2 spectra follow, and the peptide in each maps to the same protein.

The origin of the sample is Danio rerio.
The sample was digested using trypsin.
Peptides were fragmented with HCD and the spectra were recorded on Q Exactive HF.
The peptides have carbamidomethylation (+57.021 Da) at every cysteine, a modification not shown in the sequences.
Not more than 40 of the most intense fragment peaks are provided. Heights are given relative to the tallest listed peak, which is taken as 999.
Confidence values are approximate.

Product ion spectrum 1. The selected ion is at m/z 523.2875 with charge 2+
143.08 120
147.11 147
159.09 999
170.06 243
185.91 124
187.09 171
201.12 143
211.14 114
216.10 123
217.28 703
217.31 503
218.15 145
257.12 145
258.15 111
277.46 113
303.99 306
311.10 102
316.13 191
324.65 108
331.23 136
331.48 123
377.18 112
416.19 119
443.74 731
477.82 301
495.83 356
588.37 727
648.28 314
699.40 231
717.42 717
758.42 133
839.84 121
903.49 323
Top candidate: AAWESGILAK, probability 99%
Peak labels: 143.08 b2 | 147.11 y1 | 159.09 Imm-W | 201.12 y2-NH3 | 218.15 y2 | 316.13 int(WE) | 331.23 y3 | 443.74 y8-NH3++ | 588.37 y6 | 699.40 y7-H2O | 717.42 y7 | 903.49 y8

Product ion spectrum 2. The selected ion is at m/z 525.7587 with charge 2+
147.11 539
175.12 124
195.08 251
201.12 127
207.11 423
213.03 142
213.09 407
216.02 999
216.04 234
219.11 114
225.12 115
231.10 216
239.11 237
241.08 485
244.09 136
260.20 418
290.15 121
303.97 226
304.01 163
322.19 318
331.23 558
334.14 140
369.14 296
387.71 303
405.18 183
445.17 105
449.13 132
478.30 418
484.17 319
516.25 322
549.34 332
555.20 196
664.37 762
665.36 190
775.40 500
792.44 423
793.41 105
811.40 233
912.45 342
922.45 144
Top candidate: EEQDAFAIK, probability 99%
Peak labels: 147.11 y1 | 219.11 int(AF) | 231.10 a2 | 241.08 b2-H2O | 244.09 int(QD) | 260.20 y2 | 290.15 int(AFA) | 331.23 y3 | 334.14 int(DAF) | 369.14 b3-H2O | 387.71 y7-H2O++ | 405.18 int(DAFA) | 478.30 y4 | 484.17 b4-H2O | 549.34 y5 | 555.20 b5-H2O | 664.37 y6 | 775.40 y7-NH3

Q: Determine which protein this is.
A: Acetyl-CoA acetyltransferase, mitochondrial (acat1, Q6AZA0).

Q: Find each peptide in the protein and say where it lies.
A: EEQDAFAIK (202-210), AAWESGILAK (217-226).

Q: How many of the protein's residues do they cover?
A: Covered residues: 19/420 (5%).